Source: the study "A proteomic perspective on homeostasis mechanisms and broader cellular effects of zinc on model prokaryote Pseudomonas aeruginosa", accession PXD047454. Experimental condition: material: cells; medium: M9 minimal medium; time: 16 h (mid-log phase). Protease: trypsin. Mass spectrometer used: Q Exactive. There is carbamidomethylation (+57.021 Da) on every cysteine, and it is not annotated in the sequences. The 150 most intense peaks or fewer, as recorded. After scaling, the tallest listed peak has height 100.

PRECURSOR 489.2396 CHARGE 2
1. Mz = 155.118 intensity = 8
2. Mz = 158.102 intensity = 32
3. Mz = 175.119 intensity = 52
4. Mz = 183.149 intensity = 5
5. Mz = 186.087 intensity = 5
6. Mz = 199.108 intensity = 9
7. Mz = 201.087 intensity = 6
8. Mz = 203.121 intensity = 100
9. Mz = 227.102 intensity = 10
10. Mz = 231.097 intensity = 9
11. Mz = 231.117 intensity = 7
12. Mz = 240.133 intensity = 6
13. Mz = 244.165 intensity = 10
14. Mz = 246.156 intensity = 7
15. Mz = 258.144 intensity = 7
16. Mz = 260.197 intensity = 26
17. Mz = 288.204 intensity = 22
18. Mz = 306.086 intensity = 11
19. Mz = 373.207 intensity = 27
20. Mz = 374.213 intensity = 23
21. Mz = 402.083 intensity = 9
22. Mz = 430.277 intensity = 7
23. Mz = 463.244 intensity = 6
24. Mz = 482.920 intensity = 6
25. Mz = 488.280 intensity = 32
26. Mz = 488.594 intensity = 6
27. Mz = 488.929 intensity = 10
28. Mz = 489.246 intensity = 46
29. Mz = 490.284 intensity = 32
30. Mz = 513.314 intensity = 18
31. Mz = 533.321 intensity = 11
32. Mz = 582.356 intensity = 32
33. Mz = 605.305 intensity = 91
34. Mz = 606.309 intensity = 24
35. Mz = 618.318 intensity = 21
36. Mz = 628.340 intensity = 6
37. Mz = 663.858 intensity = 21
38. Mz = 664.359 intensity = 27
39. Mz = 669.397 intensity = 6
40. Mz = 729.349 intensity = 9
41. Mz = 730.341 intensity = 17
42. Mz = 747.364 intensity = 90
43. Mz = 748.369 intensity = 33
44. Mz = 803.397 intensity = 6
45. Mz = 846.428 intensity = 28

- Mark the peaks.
  175.12 (y1 +R) | 288.20 (y2 +L) | 618.32 (y5 +NSE) | 747.36 (y6 +E) | 846.43 (y7 +V) | 231.12 (b2 +MV) | 729.35 (y6-H2O) | 730.34 (y6-NH3) | 203.12 (a2) | 748.37 (y6 iso1)

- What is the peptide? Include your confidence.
  MVENSELR
Match confidence: 99%

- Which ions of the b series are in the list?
  b2.

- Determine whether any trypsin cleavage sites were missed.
  The peptide contains none.

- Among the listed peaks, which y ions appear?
  y1, y2, y5, y6 and y7.

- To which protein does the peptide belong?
  Ferric uptake regulation protein (fur, Q03456), residues 1 to 8.